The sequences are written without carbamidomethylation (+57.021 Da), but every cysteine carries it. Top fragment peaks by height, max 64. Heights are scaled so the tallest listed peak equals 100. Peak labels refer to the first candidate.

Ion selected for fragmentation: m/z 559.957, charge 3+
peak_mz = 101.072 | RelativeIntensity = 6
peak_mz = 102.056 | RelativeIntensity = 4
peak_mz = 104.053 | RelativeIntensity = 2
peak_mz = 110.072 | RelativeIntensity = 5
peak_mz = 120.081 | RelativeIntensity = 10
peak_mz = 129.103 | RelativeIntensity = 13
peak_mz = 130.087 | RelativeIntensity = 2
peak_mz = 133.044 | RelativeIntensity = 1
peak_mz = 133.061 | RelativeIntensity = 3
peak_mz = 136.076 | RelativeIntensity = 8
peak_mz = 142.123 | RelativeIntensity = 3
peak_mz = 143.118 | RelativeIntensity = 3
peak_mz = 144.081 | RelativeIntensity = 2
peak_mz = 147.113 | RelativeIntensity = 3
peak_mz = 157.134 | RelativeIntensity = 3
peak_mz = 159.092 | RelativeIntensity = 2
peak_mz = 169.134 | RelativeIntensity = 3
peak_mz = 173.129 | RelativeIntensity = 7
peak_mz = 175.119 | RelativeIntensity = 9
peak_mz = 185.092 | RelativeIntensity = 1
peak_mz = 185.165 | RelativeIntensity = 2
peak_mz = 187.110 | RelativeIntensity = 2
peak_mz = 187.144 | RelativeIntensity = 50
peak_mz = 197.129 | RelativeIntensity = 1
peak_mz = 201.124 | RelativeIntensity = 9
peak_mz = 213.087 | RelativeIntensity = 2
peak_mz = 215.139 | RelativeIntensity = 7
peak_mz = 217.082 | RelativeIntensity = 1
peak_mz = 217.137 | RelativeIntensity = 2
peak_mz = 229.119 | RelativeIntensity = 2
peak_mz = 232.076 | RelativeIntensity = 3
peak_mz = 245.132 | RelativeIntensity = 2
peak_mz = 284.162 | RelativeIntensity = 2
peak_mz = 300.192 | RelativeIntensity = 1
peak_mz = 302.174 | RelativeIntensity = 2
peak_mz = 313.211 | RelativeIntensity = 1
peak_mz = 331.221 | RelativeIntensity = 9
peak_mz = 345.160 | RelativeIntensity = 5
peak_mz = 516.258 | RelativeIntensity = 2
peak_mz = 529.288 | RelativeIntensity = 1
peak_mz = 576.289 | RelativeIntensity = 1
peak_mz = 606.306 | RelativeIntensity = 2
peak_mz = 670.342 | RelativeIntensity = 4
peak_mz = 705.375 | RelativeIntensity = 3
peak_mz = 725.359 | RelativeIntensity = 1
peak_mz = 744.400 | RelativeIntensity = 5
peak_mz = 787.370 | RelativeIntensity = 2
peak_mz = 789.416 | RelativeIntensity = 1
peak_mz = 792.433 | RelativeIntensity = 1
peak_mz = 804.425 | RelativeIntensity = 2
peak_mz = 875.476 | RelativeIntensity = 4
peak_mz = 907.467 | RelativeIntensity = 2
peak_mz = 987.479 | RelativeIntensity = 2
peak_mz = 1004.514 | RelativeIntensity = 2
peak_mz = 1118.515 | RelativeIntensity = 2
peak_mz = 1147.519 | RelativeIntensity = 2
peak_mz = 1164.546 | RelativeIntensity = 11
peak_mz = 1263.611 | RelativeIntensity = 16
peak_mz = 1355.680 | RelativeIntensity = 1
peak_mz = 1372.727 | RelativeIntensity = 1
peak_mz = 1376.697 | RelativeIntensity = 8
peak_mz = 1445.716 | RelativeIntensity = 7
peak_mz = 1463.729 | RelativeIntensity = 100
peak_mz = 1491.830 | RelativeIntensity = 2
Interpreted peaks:
- y1+, 175.119
- y2+, 331.221
- y8+, 1004.514
- y9+, 1164.546
- y10+, 1263.611
- y11+, 1376.697
- y12+, 1463.729
- b2+, 215.139
- b3+, 302.174
- y2-H2O+, 313.211
- y6-NH3+, 787.370
- y8-NH3+, 987.479
- y9-NH3+, 1147.519
- y12-H2O+, 1445.716
- b2-H2O+, 197.129
- b3-H2O+, 284.162
- a2+, 187.144
- int. IS-CO, 173.129
- int. IS, 201.124
- int. SLV, 300.192
- immonium Q, 101.072
- immonium E, 102.056
- immonium C(cam), 133.044
Peptide call: TISLVCSLTQEDRR (secure)
Modifications: only the fixed ones; Molecular formula: C68H120N22O25S; Calculated mass: 1676.8516 Da; Share of listed intensity explained: 68%; Bonds covered: 7 of 13; From protein: Calpain, putative cysteine peptidase, Clan CA, family C2, putative (TB927.1.2120, Q4GZ09); Observed mass: 1676.849 Da

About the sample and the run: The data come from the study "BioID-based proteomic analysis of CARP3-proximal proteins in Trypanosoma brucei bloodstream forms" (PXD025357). The sample was taken from Trypanosoma brucei. Sample conditions: material: cells; time: bloodstream form. Proteins were subjected to digestion with trypsin. Spectra from Q Exactive. Fragment m/z values are singly charged equivalents where a charge could be assigned, and as recorded otherwise.